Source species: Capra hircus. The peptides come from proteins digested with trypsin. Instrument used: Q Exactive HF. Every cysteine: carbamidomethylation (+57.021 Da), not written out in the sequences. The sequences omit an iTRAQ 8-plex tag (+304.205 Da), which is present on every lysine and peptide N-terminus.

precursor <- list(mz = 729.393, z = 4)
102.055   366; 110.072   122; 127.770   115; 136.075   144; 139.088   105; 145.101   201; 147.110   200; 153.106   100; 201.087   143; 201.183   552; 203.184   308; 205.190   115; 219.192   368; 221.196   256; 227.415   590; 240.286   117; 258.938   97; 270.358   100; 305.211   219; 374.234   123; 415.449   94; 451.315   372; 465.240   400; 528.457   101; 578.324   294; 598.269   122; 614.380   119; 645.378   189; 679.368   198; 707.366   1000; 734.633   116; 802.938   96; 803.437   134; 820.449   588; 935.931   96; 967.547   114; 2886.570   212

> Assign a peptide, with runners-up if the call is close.
* CLELFTELAEDKENYK, 99%

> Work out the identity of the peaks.
451.315 (y(1)), 614.380 (y(2)), 645.378 (y(5)²⁺), 802.938 (y(8)²⁺), 465.240 (b(1)), 578.324 (b(2)), 707.366 (b(3)), 820.449 (b(4)), 679.368 (a(3)), 102.055 (immonium E), 136.075 (immonium Y), 305.211 (cleaved tag), 803.437 (y(8)²⁺ 13C)

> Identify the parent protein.
Histidine kinase/HSP90-like ATPase domain-containing protein (A0A8C2PHA7), residues 523 to 538 (other genes whose proteins hold it: 6).